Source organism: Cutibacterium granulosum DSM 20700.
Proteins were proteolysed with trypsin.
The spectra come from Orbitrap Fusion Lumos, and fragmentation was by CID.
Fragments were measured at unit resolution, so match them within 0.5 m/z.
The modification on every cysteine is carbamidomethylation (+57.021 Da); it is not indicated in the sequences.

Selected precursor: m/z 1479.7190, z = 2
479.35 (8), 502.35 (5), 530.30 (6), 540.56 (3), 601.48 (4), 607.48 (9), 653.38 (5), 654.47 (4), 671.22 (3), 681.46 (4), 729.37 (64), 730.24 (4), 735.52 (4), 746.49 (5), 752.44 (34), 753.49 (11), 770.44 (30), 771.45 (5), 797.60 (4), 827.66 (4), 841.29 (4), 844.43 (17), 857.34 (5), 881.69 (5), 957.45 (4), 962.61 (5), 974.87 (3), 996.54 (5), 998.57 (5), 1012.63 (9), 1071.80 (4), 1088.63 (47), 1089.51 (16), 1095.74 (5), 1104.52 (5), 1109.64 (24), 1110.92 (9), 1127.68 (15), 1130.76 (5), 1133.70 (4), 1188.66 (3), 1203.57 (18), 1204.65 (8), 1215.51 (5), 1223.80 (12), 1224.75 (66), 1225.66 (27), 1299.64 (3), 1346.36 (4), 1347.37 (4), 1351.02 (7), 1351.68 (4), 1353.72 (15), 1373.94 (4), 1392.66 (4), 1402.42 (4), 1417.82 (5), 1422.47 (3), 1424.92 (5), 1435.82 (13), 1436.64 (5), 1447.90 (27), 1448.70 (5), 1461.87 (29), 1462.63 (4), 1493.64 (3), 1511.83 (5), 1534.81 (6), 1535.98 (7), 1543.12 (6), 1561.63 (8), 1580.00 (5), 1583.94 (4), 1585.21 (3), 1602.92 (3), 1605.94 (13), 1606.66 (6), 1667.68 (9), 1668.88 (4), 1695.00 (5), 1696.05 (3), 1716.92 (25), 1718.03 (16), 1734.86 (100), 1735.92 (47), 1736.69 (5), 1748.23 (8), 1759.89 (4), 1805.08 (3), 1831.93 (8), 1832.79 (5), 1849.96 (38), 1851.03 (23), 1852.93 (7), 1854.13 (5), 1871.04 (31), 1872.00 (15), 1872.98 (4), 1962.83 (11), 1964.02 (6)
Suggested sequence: VLHEKYPELN(+0.98)EASPFDMIDKAPEER 99%
Modifications: deamidation on N10
Elemental formula: C131H200N32O44S
Precursor error: +4.0 ppm
Matched intensity: 70%
Backbone bonds with an ion: 16 of 24
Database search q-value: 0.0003
Protein: Elongation factor Tu (tuf, A0A9X5LVN5)
Residues: 35-59
Species: Cutibacterium granulosum
Stretches of unproven order: V1-E4, P7-E8, P14-F15, P22-R25
Labelled peaks:
ion	m/z
b4	479.35
y4	530.30
y5	601.48
b5	607.48
y6	729.37
y6 isotope	730.24
b6-H2O	752.44
b6	770.44
b6 isotope	771.45
y7	844.43
y8	957.45
b8	996.54
y9	1088.63
y9 isotope	1089.51
b9	1109.64
y10	1203.57
y10 isotope	1204.65
b10	1224.75
b10 isotope	1225.66
b11	1353.72
b12	1424.92
y12	1447.90
y12 isotope	1448.70
b13-H2O	1493.64
b13	1511.83
y13	1534.81
y14	1605.94
y15-H2O	1716.92
y15-H2O isotope	1718.03
y15	1734.86
y15 isotope	1735.92
y16-H2O	1831.93
y16	1849.96
y16 isotope	1851.03
b16-H2O	1852.93
b16-H2O isotope	1854.13
b16	1871.04
b16 isotope	1872.00
y17	1962.83
y17 isotope	1964.02